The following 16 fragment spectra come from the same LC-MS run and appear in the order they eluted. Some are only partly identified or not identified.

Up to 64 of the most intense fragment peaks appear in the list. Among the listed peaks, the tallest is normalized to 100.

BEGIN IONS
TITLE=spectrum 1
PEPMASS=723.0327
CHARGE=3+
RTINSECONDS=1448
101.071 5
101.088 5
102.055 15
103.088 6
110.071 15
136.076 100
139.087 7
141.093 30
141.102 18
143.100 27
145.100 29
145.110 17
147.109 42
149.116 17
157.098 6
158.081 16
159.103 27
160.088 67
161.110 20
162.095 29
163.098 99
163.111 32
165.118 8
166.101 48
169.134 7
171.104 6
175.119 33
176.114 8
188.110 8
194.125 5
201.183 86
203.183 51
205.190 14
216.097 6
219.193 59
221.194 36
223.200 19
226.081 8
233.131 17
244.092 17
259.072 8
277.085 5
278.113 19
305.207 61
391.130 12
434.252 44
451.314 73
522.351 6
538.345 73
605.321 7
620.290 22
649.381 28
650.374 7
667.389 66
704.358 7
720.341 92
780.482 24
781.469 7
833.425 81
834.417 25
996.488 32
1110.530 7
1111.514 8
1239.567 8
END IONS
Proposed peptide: [iTRAQ8plex]-EGNDLYNEM[Oxidation]IESK[iTRAQ8plex] with an M+1 precursor (confident)
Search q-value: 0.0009
Assignments: imm E (102.055), imm Y (136.076), b_1+ (434.252), y_1+ (451.314), y_2+ (538.345), b_3+ (605.321), y_3-H2O+ (649.381), y_3+ (667.389), b_4+ (720.341), b_5+ (833.425), b_6+ (996.488), b_7+ (1110.530), b_8+ (1239.567)

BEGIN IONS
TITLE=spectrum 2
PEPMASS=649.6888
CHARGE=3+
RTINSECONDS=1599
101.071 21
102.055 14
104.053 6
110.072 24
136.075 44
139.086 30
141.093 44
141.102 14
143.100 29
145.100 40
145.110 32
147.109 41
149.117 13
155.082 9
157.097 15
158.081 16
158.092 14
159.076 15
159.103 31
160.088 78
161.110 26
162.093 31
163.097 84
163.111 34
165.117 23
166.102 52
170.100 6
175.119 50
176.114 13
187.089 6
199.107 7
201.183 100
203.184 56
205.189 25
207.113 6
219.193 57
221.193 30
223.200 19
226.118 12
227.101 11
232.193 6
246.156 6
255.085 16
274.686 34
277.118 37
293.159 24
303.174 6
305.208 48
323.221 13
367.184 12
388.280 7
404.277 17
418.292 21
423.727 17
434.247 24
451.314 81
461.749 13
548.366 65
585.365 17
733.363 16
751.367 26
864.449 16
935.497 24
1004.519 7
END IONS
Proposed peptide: [iTRAQ8plex]-ESETLASASFAPK[iTRAQ8plex] with an M+1 precursor (confident)
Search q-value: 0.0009
Assignments: imm E (102.055), y_2++ (274.686), cleaved tag (305.208), b_1+ (434.247), y_1+ (451.314), y_2+ (548.366), b_4-H2O+ (733.363), b_4+ (751.367), b_5+ (864.449), b_6+ (935.497), b_7-H2O+ (1004.519)

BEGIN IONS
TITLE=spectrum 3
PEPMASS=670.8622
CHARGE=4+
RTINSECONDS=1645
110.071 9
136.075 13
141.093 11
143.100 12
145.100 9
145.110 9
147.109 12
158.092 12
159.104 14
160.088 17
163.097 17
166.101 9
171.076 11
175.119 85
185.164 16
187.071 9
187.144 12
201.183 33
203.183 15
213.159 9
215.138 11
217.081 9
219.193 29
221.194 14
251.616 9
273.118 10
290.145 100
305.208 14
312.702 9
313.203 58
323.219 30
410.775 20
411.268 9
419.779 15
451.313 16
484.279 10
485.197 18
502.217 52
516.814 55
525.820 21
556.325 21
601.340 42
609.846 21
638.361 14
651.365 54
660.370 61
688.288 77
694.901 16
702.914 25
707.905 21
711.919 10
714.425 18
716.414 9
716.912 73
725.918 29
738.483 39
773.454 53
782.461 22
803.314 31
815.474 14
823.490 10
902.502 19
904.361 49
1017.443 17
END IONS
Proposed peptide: [iTRAQ8plex]-TK[iTRAQ8plex]PN[Deamidated]GETILVITDGEPDDR with an M+1 precursor (probable)
Assignments: y_1-NH3+ (158.092), y_1+ (175.119), internal LV-CO (185.164), internal GE (187.071), internal TI-CO (187.144), internal LV (213.159), internal TI (215.138), internal TD (217.081), y_4++ (251.616), y_2-NH3+ (273.118), y_2+ (290.145), b_2-H2O++ (410.775), b_2-NH3++ (411.268), b_2++ (419.779), y_4-NH3+ (485.197), b_4-H2O++ (516.814), b_4++ (525.820), b_6-H2O++ (609.846), b_7-H2O++ (660.370), y_6+ (688.288), b_8-H2O++ (716.912), b_8++ (725.918), b_9-H2O++ (773.454), b_9++ (782.461), y_7+ (803.314), y_8+ (904.361), y_9+ (1017.443)

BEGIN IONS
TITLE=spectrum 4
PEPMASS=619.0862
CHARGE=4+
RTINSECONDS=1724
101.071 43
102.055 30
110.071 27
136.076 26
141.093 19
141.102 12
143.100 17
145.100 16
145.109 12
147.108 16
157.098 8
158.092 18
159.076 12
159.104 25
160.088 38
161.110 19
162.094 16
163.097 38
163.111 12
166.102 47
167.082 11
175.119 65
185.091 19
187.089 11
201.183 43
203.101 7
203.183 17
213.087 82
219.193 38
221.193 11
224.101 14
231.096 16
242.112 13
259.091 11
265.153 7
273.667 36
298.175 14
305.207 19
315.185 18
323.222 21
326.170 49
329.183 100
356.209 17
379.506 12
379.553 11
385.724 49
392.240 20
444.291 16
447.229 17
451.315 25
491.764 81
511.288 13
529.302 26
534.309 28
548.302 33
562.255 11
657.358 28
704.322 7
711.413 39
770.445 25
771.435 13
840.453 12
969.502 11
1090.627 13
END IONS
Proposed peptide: [iTRAQ8plex]-SHQLPDIIGTTEETTTGIVR with an M+1 precursor (probable)
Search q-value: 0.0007
Assignments: imm Q (101.071), imm E (102.055), imm H (110.071), y_1-NH3+ (158.092), y_1+ (175.119), b_2++ (265.153), y_6-NH3++ (315.185), internal LPD (326.170), b_3++ (329.183), b_4++ (385.724), b_1+ (392.240), y_4+ (444.291), b_6++ (491.764), b_2-H2O+ (511.288), b_2+ (529.302), b_7++ (548.302), b_3+ (657.358), b_4+ (770.445)

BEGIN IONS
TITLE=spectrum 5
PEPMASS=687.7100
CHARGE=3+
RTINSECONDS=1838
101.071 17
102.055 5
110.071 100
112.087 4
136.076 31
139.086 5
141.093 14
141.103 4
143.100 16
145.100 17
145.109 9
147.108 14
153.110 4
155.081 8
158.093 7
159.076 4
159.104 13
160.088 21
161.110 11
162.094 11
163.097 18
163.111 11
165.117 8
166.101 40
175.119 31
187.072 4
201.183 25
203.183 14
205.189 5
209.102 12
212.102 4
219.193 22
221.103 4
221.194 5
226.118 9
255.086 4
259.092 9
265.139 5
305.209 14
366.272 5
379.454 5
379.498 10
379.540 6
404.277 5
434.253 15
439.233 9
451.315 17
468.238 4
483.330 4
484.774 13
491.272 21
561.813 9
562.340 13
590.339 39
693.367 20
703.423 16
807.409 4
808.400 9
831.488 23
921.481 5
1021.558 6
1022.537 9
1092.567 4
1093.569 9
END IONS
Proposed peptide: [iTRAQ8plex]-EGVIQHATIN[Deamidated]NLSFGR (possible); or [iTRAQ8plex]-EGVIQHATINNLSFGR with an M+1 precursor (unlikely)
Deamidation and a 13C precursor both add about 1 Da.
Assignments (top candidate): imm Q (101.071), imm E (102.055), imm H (110.071), imm R-NH3 (112.087), y_1-NH3+ (158.093), y_1+ (175.119), internal HA (209.102), b_1+ (434.253), b_6++ (484.774), b_2+ (491.272), b_8-H2O++ (561.813), a_3+ (562.340), b_3+ (590.339), y_6+ (693.367), b_4+ (703.423), y_7+ (808.400), b_5+ (831.488), y_8+ (921.481), b_7-H2O+ (1021.558), y_9+ (1022.537), y_10+ (1093.569)

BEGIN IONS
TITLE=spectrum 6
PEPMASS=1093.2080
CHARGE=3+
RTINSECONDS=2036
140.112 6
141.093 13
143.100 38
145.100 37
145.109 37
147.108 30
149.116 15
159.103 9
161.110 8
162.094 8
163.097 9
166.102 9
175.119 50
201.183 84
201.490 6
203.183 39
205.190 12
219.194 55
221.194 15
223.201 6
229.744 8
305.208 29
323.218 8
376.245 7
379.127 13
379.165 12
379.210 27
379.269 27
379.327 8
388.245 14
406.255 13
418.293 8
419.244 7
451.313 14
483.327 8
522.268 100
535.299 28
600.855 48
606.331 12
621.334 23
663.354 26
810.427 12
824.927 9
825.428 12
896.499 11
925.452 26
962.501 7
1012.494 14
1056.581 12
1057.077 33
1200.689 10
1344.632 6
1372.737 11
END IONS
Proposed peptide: [iTRAQ8plex]-TEAGFN[Deamidated]SINSSTDFEGDFK[iTRAQ8plex]VPSYR (probable)
Assignments: y_1+ (175.119), cleaved tag (305.208), b_1+ (406.255), y_4+ (522.268), b_2+ (535.299), y_7++ (600.855), b_3+ (606.331), y_5+ (621.334), b_4+ (663.354), b_5+ (810.427), y_11++ (824.927), y_11++ 13C (825.428), b_6+ (925.452), b_7+ (1012.494), y_7+ (1200.689), y_9+ (1372.737)

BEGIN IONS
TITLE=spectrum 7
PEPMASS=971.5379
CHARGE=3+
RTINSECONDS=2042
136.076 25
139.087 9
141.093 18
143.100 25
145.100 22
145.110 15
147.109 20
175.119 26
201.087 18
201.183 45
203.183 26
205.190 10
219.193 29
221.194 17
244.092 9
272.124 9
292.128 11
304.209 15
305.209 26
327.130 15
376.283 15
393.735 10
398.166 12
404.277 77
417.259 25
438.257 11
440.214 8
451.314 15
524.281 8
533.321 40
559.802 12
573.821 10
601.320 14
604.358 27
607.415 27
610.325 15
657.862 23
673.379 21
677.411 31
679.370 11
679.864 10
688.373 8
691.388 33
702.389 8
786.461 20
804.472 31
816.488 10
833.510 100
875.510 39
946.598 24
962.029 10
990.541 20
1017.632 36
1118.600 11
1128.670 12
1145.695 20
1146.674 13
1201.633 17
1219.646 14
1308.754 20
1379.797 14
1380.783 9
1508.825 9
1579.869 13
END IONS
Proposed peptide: [iTRAQ8plex]-RVEASIAN[Deamidated]GATIAEAYQAIPEK[iTRAQ8plex] with an M+1 precursor (unlikely)
Assignments: imm Y (136.076), y_1+ (451.314), b_8++ (573.821), y_3+ (677.411), b_11-H2O++ (679.370), b_11-NH3++ (679.864), b_11++ (688.373)

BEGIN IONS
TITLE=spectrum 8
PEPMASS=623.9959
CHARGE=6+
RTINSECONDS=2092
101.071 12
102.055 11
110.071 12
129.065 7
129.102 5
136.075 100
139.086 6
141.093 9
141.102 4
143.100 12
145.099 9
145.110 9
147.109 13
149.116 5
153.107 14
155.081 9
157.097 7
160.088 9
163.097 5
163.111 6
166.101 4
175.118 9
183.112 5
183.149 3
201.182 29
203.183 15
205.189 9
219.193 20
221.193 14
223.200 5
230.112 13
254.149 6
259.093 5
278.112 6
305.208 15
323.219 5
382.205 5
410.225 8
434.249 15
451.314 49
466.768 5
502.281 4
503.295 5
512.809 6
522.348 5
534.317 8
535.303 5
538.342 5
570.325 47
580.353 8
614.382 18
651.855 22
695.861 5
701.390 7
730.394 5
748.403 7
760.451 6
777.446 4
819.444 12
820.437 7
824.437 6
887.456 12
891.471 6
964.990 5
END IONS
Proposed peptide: [iTRAQ8plex]-ETGK[iTRAQ8plex]DYVGAEDPGVQSVTQIYNYYK[iTRAQ8plex] with an M+2 precursor (probable); or [iTRAQ8plex]-ETGK[iTRAQ8plex]DYVGAEDPGVQ[Deamidated]SVTQIYNYYK[iTRAQ8plex] with an M+1 precursor (unlikely)
Deamidation and a 13C precursor both add about 1 Da.
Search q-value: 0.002
Assignments (top candidate): imm Q (101.071), imm E (102.055), internal GA (129.065), internal VG-CO (129.102), imm Y (136.075), internal PG (155.081), internal VG (157.097), internal TQ (230.112), internal PGV (254.149), internal YN (278.112), cleaved tag (305.208), internal PGVQ (382.205), b_1+ (434.249), y_1+ (451.314), b_4++ (512.809), b_2+ (535.303), b_5++ (570.325), y_2+ (614.382), b_6++ (651.855), b_7++ (701.390), y_9++ (748.403), y_3+ (777.446), b_11++ (887.456), y_4+ (891.471)

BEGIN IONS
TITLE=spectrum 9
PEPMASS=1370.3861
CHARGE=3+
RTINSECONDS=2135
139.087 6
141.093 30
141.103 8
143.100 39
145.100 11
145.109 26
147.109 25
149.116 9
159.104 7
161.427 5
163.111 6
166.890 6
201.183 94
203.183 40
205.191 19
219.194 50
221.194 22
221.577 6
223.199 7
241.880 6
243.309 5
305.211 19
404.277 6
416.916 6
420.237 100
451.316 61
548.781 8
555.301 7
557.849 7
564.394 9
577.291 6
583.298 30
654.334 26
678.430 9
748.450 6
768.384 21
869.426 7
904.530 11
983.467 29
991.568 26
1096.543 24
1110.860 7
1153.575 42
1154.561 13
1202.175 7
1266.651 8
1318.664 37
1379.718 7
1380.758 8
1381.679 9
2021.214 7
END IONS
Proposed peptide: [iTRAQ8plex]-DYANTNLGILAISSNDVEK[iTRAQ8plex]YPDDSPENLK[iTRAQ8plex] with an M+1 precursor (probable); or [iTRAQ8plex]-DYANTNLGILAISSN[Deamidated]DVEK[iTRAQ8plex]YPDDSPENLK[iTRAQ8plex] (unlikely)
Deamidation and a 13C precursor both add about 1 Da.
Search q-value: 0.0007
Assignments (top candidate): cleaved tag (305.211), b_1+ (420.237), y_1+ (451.316), a_2+ (555.301), y_2+ (564.394), b_2+ (583.298), b_3+ (654.334), y_3+ (678.430), b_4+ (768.384), b_5+ (869.426), y_5+ (904.530), b_6+ (983.467), y_6+ (991.568), b_7+ (1096.543), b_8+ (1153.575), b_9+ (1266.651), y_9+ (1318.664), b_10+ (1379.718)

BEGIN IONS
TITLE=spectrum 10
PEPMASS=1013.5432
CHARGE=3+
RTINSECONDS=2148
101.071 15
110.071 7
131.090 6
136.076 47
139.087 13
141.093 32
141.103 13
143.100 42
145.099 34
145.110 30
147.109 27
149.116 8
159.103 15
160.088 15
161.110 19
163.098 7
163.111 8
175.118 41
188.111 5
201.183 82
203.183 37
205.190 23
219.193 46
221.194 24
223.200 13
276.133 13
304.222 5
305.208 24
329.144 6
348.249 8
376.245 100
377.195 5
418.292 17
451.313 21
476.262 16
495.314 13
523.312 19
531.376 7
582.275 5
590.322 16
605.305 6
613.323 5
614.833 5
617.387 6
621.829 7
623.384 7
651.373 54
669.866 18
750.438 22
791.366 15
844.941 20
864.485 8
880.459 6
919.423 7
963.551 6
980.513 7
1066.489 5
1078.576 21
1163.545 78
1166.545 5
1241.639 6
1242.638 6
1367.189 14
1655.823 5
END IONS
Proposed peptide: [iTRAQ8plex]-AFQVGGVDYISK[iTRAQ8plex]PFQGEEVMAR with an M+2 precursor (confident)
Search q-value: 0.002
Assignments: imm Q (101.071), imm Y (136.076), y_1+ (175.118), cleaved tag (305.208), internal GGVD (329.144), a_1+ (348.249), b_1+ (376.245), y_3+ (377.195), y_4+ (476.262), a_2+ (495.314), b_2+ (523.312), y_10++ (582.275), y_5+ (605.305), internal SK[iTRAQ8plex]P (617.387), a_3+ (623.384), b_3+ (651.373), b_4+ (750.438), y_7+ (791.366), b_6+ (864.485), y_8+ (919.423), b_7+ (963.551), y_9+ (1066.489), b_8+ (1078.576), y_10+ (1163.545), b_9+ (1241.639), b_9+ 13C (1242.638)

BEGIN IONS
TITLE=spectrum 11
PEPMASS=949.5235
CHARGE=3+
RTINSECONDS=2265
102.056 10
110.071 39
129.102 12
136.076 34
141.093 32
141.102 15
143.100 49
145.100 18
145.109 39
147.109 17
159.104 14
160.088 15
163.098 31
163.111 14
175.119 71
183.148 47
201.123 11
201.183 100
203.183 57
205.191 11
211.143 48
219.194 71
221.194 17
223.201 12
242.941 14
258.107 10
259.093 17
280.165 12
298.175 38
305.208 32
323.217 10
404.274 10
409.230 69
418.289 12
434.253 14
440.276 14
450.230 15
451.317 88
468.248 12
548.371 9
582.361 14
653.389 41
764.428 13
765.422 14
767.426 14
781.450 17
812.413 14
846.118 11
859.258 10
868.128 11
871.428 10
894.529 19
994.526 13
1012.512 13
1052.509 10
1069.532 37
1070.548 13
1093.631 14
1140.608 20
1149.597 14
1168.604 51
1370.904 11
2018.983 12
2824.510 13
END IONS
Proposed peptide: [iTRAQ8plex]-ETYNSLGVPISSTVQAIQAMK[iTRAQ8plex] with an M+1 precursor (confident)
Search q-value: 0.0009
Assignments: imm E (102.056), imm Y (136.076), internal PIS-H2O (280.165), internal PIS (298.175), b_1+ (434.253), y_1+ (451.317), y_2+ (582.361), y_3+ (653.389), y_4-NH3+ (764.428), y_4+ (781.450), b_4+ (812.413), y_5+ (894.529), b_6-H2O+ (994.526), b_6+ (1012.512), b_7-NH3+ (1052.509), b_7+ (1069.532), y_7+ (1093.631), a_8+ (1140.608), b_8+ (1168.604)

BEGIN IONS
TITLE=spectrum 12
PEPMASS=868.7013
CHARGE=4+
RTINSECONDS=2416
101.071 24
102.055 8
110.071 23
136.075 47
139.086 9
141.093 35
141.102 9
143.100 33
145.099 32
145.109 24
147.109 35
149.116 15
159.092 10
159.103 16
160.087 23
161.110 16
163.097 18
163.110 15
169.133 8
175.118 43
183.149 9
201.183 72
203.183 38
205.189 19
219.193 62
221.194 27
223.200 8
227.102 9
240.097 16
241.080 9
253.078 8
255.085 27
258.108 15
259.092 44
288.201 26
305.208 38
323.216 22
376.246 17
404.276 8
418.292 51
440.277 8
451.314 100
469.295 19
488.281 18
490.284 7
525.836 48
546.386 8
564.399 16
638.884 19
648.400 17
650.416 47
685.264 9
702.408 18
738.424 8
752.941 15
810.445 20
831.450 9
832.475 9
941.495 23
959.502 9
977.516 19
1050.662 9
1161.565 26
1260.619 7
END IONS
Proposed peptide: [iTRAQ8plex]-AK[iTRAQ8plex]ELPELDDDFAQEVSDQETIAELR with an M+2 precursor (confident)
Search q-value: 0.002
Assignments: imm Q (101.071), imm E (102.055), y_1+ (175.118), y_2+ (288.201), cleaved tag (305.208), b_1+ (376.246), b_3++ (469.295), y_4+ (488.281), b_4++ (525.836), b_6++ (638.884), internal PELDDD (685.264), y_6+ (702.408), b_8++ (752.941), b_9++ (810.445), y_7+ (831.450), b_11++ (941.495), y_8+ (959.502), b_4+ (1050.662), y_10+ (1161.565), y_11+ (1260.619)

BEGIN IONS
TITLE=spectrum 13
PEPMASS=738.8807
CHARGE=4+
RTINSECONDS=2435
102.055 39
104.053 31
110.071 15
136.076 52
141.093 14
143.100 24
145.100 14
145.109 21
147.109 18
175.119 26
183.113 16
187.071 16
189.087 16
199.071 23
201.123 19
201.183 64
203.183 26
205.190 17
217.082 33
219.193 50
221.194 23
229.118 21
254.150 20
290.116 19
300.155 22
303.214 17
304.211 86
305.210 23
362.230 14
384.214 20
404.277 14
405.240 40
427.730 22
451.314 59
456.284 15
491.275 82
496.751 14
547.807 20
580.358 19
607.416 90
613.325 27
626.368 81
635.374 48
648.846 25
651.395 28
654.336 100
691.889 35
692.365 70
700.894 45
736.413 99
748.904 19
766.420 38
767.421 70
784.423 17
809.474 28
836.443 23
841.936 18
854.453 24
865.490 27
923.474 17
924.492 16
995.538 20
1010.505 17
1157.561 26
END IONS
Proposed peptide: [iTRAQ8plex]-GEYLSSSQ[Deamidated]LDALSAMVADSN[Deamidated]K[iTRAQ8plex]R (probable); or [iTRAQ8plex]-GEYLSSSQLDALSAMVADSN[Deamidated]K[iTRAQ8plex]R with an M+1 precursor (unlikely)
Deamidation and a 13C precursor both add about 1 Da.
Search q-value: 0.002
Assignments (top candidate): imm E (102.055), imm M (104.053), imm Y (136.076), y_1+ (175.119), internal LS-H2O (183.113), internal DA (187.071), internal SQ[Deamidated]-CO (189.087), internal SQ[Deamidated]-H2O (199.071), internal LS (201.123), internal SQ[Deamidated] (217.082), internal LD (229.118), internal SAM (290.116), internal LDA (300.155), y_2++ (304.211), cleaved tag (305.210), b_1+ (362.230), y_4++ (405.240), b_2+ (491.275), y_7++ (547.807), y_2+ (607.416), y_8++ (613.325), y_9++ (648.846), b_3+ (654.336), y_10++ (692.365), y_11++ (748.904), b_4+ (767.421), y_12++ (784.423), y_4+ (809.474), b_5-H2O+ (836.443), y_13++ (841.936), b_5+ (854.453), b_6-H2O+ (923.474), y_5+ (924.492), y_6+ (995.538), b_7-H2O+ (1010.505), b_8+ (1157.561)

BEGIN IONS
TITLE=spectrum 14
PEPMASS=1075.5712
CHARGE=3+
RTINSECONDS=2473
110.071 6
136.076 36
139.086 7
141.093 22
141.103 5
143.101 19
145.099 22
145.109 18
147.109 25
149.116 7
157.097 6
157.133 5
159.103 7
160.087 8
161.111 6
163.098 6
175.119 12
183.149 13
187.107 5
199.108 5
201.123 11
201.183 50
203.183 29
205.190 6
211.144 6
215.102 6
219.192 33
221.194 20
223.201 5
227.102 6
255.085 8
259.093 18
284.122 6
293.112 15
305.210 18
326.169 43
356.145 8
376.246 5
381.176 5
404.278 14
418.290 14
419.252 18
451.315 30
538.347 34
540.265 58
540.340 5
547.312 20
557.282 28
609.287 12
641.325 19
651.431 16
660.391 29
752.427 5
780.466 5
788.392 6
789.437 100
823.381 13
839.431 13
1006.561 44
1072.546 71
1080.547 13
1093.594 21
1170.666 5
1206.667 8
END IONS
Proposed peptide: [iTRAQ8plex]-NQIEPGEPLDVDIYELSPEELSK[iTRAQ8plex] with an M+2 precursor (confident)
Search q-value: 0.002
Assignments: imm Y (136.076), internal EPG (284.122), cleaved tag (305.210), internal PLD (326.169), internal PEE (356.145), internal PGEP (381.176), b_1+ (419.252), y_1+ (451.315), y_2+ (538.347), internal PLDVD (540.265), b_2+ (547.312), y_3+ (651.431), b_3+ (660.391), y_4+ (780.466), b_4+ (789.437), y_6+ (1006.561), b_7+ (1072.546), y_7+ (1093.594), y_8+ (1206.667)

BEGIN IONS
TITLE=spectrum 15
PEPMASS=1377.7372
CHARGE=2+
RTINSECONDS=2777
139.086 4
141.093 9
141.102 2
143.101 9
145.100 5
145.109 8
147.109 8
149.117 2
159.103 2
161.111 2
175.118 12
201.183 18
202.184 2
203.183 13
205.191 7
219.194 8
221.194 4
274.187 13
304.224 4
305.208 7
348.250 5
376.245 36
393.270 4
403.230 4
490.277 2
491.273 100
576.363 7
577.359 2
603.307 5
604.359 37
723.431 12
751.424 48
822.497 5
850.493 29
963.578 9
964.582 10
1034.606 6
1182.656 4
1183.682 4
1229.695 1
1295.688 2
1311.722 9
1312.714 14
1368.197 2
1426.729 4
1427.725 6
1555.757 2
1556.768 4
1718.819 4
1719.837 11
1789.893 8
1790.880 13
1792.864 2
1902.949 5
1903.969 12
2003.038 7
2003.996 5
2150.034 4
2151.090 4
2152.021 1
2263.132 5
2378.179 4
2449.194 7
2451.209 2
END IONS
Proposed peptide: [iTRAQ8plex]-ADLFVIAYEDEFK[iTRAQ8plex]AEEVR with an M+2 precursor (confident)
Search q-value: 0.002
Assignments: y_1+ (175.118), y_2+ (274.187), a_1+ (348.250), b_1+ (376.245), y_3+ (403.230), b_2+ (491.273), a_3+ (576.363), y_5+ (603.307), b_3+ (604.359), a_4+ (723.431), b_4+ (751.424), a_5+ (822.497), b_5+ (850.493), b_6+ (963.578), b_6+ 13C (964.582), b_7+ (1034.606), y_7+ (1182.656), y_8+ (1311.722), y_8+ 13C (1312.714), p-NH3++ (1368.197), y_9+ (1426.729), y_9+ 13C (1427.725), y_12+ (1789.893), y_13+ (1902.949)

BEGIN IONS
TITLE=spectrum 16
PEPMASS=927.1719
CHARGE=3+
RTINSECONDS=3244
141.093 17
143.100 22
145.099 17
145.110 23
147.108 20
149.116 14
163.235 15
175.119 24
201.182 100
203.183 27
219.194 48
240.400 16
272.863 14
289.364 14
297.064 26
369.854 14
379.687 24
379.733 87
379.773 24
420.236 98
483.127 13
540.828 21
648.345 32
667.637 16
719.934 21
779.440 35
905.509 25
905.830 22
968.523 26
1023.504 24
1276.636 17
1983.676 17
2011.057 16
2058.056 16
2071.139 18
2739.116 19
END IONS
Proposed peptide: [iTRAQ8plex]-DIDK[iTRAQ8plex]PFLM[Oxidation]AVEDVFSITGR with an M+2 precursor (probable)
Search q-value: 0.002
Assignments: y_1+ (175.119), b_1+ (420.236), b_4++ (540.828), b_3+ (648.345), y_7+ (779.440), y_9+ (1023.504)

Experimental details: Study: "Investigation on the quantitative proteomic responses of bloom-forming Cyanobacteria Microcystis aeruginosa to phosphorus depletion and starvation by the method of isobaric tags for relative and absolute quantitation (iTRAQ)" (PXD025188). Species of origin: Microcystis aeruginosa. Experimental condition: strain: FACHB-905; material: cells; medium: BG-11 with varied phosphorus; time: 7 days; mixed conditions: phosphorus 5.4 mg/L (2 replicates), 0.054 mg/L (3 replicates), 0 mg/L (3 replicates); fraction: SCX fraction 10. The peptides result from digestion with trypsin. The measurements used Q Exactive HF as the mass spectrometer and HCD for fragmentation.